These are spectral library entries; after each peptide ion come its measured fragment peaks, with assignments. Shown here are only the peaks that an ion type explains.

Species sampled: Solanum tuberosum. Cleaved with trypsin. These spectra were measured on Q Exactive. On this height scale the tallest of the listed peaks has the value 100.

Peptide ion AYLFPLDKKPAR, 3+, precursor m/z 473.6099
120.082 41 immonium F
136.077 100 immonium Y
175.119 25 y1
207.113 76 a2
235.111 30 b2
326.171 13 int(PLD)
343.207 23 y3
414.257 7 y7++
462.785 67 y8++
471.303 16 y4
536.320 23 y9++
599.399 22 y5
714.425 24 y6
827.510 13 y7
924.563 27 y8
Conf.: 99%

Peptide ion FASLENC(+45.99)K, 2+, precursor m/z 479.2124
120.082 100 immonium F
129.101 12 y1-H2O
191.118 26 a2
201.122 6 int(SL)
219.113 10 b2
296.111 6 y2
330.168 2 int(SLE)
393.128 3 y3-NH3
410.153 8 y3
521.188 4 y4-H2O
539.196 6 y4
652.279 3 y5
739.310 13 y6
810.348 6 y7
Conf.: 99%

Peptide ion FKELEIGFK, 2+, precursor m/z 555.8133
120.082 39 immonium F
129.103 100 y1-H2O
147.112 18 y1
276.171 7 b2
294.180 7 y2
351.203 13 y3
464.287 11 y4
706.413 9 y6
817.446 5 b7
835.456 22 y7
Conf.: 99%